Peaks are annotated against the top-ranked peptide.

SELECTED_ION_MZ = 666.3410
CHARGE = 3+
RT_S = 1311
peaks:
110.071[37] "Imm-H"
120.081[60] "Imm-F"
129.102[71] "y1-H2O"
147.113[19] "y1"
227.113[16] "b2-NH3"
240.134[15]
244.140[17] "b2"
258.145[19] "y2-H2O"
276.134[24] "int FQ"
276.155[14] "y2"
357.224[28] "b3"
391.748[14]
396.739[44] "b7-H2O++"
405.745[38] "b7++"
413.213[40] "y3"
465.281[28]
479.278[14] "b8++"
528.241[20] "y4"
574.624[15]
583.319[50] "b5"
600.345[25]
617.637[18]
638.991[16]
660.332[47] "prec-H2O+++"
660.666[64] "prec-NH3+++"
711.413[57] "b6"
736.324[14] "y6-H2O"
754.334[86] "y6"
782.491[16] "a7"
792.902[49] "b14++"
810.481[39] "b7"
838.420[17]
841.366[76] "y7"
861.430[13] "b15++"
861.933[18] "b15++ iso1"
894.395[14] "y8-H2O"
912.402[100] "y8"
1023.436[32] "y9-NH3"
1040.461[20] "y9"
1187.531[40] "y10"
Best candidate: SRIPEKVFQASPEDHEK
Match confidence: 99%
Modified residues: none
Theoretical neutral mass: 1996.0014 Da
Precursor error: -0.1 ppm
Explained intensity: 89%
Bond coverage: 13 of 16
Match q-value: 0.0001
Organism: Homo sapiens

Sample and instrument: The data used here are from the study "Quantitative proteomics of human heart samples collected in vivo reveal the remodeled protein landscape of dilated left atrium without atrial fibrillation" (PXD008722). The analysed material came from Homo sapiens. Deep label-free proteomics of cardiac biopsies taken during mitral valve surgery from patients with mitral valve regurgitation and dilated left atrium but no atrial fibrillation, comparing right atrium, left atrium and left ventricle. These runs cover only right atrial biopsies from three individuals, each pre-fractionated into 12 high-pH fractions. The peptides come from proteins digested with trypsin. Data were collected with HCD fragmentation on Q Exactive.